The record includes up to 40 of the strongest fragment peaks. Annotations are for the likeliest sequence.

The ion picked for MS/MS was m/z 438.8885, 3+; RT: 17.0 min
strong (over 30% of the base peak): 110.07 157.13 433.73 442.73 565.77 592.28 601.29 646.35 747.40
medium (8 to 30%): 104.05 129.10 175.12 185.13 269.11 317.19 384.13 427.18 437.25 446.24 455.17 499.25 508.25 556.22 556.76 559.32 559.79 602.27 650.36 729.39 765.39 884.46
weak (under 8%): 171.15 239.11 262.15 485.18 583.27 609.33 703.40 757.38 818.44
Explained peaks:
- y1 +R, 175.12
- y3 +AA, 317.19
- y4 +E, 446.24
- y5 +I, 559.32
- y6 +S, 646.35
- y7 +T, 747.40
- y8 +H, 884.46
- y8^2, 442.73
- y9^2 +M, 508.25
- y10^2 +D, 565.77
- y11^2 +A, 601.29
- b2 +LA, 185.13
- y7-H2O, 729.39
- y8-H2O^2, 433.73
- y9-H2O^2, 499.25
- y10-H2O^2, 556.76
- y11-H2O^2, 592.28
- a2, 157.13
- int(HT), 239.11
- int(MH), 269.11
- int(DMH), 384.13
- int(ADMH), 455.17
- immonium M, 104.05
- immonium H, 110.07
Proposed sequence: LADMHTSIEAAR (99%)
Elemental formula: C54H91N17O19S | Precursor mass error: +3.0 ppm | Matched intensity: 84% | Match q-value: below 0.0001 | From protein: Cyclohex-1-ene-1-carbonyl-CoA dehydrogenase (Celly_2036, F0RDU7) | Neutral mass: 1313.644 Da | Order not shown by the fragments: none

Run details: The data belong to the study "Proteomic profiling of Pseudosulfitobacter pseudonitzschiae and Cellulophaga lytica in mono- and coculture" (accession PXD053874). The study's record names Cellulophaga lytica and Pseudosulfitobacter pseudonitzschiae. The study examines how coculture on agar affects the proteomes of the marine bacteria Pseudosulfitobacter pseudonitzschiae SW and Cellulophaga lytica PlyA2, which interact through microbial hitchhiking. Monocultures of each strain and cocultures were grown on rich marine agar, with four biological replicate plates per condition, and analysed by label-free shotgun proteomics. Sample conditions: material: cells from agar colonies; medium: RMAR agar (1.2% agar). The proteins were cleaved with trypsin. MS/MS on Orbitrap Exploris 480, fragmentation by HCD.